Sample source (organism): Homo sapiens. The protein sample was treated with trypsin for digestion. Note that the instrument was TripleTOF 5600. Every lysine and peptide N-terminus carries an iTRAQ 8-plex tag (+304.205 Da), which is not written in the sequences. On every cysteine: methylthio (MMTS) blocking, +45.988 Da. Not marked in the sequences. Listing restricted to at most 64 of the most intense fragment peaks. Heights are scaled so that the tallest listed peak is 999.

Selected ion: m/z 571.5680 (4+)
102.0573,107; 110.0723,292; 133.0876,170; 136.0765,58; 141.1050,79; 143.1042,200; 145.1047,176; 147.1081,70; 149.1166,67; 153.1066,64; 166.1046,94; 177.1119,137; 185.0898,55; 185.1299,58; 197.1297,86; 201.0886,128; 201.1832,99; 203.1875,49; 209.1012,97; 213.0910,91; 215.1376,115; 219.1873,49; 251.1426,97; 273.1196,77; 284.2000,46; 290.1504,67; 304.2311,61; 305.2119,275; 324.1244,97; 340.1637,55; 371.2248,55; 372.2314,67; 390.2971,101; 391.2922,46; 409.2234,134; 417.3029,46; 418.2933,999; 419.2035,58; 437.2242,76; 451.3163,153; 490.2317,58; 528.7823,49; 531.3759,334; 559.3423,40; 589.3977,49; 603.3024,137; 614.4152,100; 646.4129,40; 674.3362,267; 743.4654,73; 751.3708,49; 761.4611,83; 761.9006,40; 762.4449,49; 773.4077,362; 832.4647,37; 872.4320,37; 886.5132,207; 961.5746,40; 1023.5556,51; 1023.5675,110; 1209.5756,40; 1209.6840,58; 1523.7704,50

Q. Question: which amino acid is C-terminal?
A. Aspartate (D)

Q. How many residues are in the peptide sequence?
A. 18 amino acid residues.

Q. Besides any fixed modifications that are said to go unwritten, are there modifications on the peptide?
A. None to report.

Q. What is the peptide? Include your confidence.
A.
1. ILTEAEIDAHLVALAERD (99%)

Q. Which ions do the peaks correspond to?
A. 110.0723 (immonium H); 201.0886 (y3-H2O++); 209.1012 (int AH); 215.1376 (int LT); 273.1196 (y2-NH3); 290.1504 (y2); 305.2119 (whole tag); 390.2971 (a1); 418.2933 (b1); 490.2317 (y4); 531.3759 (b2); 603.3024 (y5); 614.4152 (b3-H2O); 674.3362 (y6); 743.4654 (b4-H2O); 761.4611 (b4); 761.9006 (y14++); 773.4077 (y7); 886.5132 (y8); 1023.5556 (y9)

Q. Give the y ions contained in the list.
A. y2, y4, y5, y6, y7, y8, y9 and y14.

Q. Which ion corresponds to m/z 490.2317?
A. m/z 490.2317 is identified as y4, representing the last 4 residues (AERD), charge 1+.

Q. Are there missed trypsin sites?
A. missed=1; after R17.